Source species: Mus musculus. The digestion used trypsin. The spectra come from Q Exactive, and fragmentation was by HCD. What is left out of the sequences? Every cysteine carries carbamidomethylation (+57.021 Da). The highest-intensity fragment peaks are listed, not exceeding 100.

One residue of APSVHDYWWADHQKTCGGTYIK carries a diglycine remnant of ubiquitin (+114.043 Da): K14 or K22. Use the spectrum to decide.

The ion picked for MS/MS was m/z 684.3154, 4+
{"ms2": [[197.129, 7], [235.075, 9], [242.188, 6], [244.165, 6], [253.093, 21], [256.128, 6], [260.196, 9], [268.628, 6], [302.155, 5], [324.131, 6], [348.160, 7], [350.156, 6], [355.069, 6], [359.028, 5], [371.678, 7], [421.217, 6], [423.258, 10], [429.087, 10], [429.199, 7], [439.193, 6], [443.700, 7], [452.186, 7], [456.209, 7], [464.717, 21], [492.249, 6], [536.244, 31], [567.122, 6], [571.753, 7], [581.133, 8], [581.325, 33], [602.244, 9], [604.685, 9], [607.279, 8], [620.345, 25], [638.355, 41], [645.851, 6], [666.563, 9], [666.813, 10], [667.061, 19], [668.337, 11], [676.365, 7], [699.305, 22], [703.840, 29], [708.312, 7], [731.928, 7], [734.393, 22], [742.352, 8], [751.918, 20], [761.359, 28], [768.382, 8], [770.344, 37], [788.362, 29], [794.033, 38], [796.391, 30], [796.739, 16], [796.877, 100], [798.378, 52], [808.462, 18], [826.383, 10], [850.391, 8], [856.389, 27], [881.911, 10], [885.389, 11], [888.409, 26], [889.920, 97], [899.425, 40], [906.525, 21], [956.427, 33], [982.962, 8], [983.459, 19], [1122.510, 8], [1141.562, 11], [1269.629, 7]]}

The site that agrees with y_5 at 581.325, y_7 at 798.378 and y_8 at 899.425 is K14 and not K22. The residue carrying it is K14: APSVHDYWWADHQK(+114.04)TCGGTYIK.

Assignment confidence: 99%
Assigned peaks:
m/z 242.188: y_2-H2O
m/z 253.093: int(HD)
m/z 256.128: b_3
m/z 260.196: y_2
m/z 324.131: int(ADH)
m/z 421.217: int(PSVH)
m/z 423.258: y_3
m/z 439.193: int(SVHD)
m/z 452.186: int(ADHQ)
m/z 492.249: b_5
m/z 536.244: int(PSVHD)
m/z 571.753: b_9^2
m/z 581.325: y_5
m/z 607.279: b_6
m/z 620.345: y_6-H2O
m/z 638.355: y_6
m/z 699.305: int(PSVHDY)
m/z 703.840: y_11^2
m/z 742.352: a_7
m/z 761.359: y_12^2
m/z 770.344: b_7
m/z 788.362: y_13-NH3^2
m/z 794.033: y_18^3
m/z 796.877: y_13^2
m/z 798.378: y_7
m/z 888.409: y_21^3
m/z 889.920: y_14^2
m/z 899.425: y_8
m/z 956.427: b_8
m/z 982.962: y_15^2
m/z 1141.562: y_9
m/z 1269.629: y_10